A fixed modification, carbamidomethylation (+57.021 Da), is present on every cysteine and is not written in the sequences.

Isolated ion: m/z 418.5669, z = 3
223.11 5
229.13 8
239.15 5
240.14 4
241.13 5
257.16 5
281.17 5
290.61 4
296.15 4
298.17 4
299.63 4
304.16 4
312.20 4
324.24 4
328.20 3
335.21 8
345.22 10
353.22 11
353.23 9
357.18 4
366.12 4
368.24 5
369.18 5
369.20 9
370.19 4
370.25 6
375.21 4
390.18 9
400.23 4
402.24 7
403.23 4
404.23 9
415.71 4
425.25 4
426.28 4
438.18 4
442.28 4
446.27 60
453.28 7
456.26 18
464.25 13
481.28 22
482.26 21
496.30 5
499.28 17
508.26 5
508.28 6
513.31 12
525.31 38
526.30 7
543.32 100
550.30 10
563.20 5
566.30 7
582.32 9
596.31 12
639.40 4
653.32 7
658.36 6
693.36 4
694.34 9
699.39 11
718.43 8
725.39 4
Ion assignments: [(229.13, "y(2)-NH3"), (239.15, "b(2)-H2O"), (240.14, "b(2)-NH3"), (257.16, "b(2)"), (298.17, "internal PTV"), (328.20, "y(3)-NH3"), (345.22, "y(3)"), (353.22, "b(3)-NH3"), (369.20, "y(7)-H2O²⁺"), (370.25, "b(3)"), (446.27, "y(4)"), (481.28, "b(4)-H2O"), (482.26, "b(4)-NH3"), (499.28, "b(4)"), (525.31, "y(5)-H2O"), (526.30, "y(5)-NH3"), (543.32, "y(5)"), (658.36, "y(6)"), (693.36, "b(6)-H2O"), (694.34, "b(6)-NH3")]
Candidate sequences:
* QKIEPDPTVAR | 99%
Precursor error: +1.1 ppm | Source protein: Two-component response regulator cenR (cenR, A0A0H3CEJ4) | Location: 205-215 | Organism: Caulobacter vibrioides | Precursor neutral mass: 1252.679 Da

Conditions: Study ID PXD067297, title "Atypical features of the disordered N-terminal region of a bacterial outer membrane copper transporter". Derived from Caulobacter vibrioides NA1000. Conditions of this sample: strain: NA1000; medium: PYE. Enzyme used for proteolysis: trypsin. Measured on timsTOF Pro.